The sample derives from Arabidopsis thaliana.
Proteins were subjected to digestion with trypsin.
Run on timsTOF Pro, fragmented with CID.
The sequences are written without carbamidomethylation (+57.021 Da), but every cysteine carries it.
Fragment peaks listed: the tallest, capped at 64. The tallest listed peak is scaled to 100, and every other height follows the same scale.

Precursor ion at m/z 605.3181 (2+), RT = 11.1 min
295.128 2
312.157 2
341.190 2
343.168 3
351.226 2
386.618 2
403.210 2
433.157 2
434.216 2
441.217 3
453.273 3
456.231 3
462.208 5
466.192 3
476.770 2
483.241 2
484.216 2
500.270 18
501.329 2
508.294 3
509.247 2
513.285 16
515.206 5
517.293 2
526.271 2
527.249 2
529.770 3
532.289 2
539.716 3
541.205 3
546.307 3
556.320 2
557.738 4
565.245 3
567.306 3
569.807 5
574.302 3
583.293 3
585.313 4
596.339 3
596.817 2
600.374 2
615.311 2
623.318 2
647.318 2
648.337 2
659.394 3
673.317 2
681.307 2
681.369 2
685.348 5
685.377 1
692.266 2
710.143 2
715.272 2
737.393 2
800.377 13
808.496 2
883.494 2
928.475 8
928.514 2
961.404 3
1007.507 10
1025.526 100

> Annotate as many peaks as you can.
403.21 -> y5; 500.27 -> y6; 685.35 -> y8; 800.38 -> y9; 928.48 -> y10; 1025.53 -> y11; 569.81 -> y12++; 483.24 -> y6-NH3; 456.23 -> y10-NH3++; 1007.51 -> y11-H2O; 596.82 -> precursor-NH3++; 341.19 -> int PKD; 526.27 -> int PKDAN

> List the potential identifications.
ALPKDANPGGGGR [0.99]

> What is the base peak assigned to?
At m/z 1025.526 the ion is y11, which denotes the last 11 residues (PKDANPGGGGR), charge 1+.

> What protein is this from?
Heterogeneous nuclear ribonucleoprotein 1 (RNP1, Q8W034), residues 185 to 197 (shared; other genes: 2).

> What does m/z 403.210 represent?
m/z 403.210, ion y5, the last 5 residues (GGGGR), charge 1+.

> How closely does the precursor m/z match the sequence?
The error is -3.7 ppm, given a calculated m/z of 605.3204.